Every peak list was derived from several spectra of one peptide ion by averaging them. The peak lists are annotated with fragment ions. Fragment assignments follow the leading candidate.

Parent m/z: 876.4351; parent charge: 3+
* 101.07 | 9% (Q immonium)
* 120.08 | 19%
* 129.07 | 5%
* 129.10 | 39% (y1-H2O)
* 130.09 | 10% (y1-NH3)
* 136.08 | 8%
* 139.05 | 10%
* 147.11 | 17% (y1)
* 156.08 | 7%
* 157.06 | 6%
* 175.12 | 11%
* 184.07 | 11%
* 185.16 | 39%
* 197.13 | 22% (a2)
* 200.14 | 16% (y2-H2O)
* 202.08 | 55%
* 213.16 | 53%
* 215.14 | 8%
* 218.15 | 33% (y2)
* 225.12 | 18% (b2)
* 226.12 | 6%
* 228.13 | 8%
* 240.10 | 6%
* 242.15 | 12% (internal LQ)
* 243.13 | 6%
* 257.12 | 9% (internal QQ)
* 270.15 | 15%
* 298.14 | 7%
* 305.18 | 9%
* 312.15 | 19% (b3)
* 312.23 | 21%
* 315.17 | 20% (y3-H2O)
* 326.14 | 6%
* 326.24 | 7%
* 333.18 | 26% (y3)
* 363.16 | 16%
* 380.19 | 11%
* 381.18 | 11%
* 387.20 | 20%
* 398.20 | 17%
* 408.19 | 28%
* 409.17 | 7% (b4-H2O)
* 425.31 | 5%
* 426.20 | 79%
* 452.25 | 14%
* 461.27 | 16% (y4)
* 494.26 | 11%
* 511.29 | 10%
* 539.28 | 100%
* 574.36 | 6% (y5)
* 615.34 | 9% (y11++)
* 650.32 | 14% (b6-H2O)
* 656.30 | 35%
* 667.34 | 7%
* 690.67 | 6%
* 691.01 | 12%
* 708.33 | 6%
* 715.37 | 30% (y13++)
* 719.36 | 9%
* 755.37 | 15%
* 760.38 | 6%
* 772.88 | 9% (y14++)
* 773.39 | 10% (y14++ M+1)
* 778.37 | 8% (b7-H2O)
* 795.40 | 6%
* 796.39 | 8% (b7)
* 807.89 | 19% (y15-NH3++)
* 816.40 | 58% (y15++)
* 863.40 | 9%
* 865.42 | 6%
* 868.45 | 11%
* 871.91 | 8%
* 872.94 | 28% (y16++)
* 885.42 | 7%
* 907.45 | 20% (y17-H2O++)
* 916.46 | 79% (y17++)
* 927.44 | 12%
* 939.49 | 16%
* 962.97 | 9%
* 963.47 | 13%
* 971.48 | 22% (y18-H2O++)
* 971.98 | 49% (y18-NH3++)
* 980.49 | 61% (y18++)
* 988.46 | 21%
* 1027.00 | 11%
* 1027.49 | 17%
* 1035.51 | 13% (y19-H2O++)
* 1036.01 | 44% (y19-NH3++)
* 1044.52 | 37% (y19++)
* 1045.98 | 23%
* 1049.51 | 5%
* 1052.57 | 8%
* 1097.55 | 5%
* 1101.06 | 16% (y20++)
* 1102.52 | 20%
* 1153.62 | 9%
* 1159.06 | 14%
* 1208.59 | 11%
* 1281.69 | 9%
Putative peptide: Q[Gln->pyro-Glu]ISN[Deamidated]LQQSISDAEQRGENALKDAK (0.99)
Mods: cyclisation to pyroglutamate on Q1 and deamidation on N4 | Backbone bonds with an ion: 16 of 23

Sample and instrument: The sample was taken from Escherichia coli. The peptide ions were fragmented by HCD.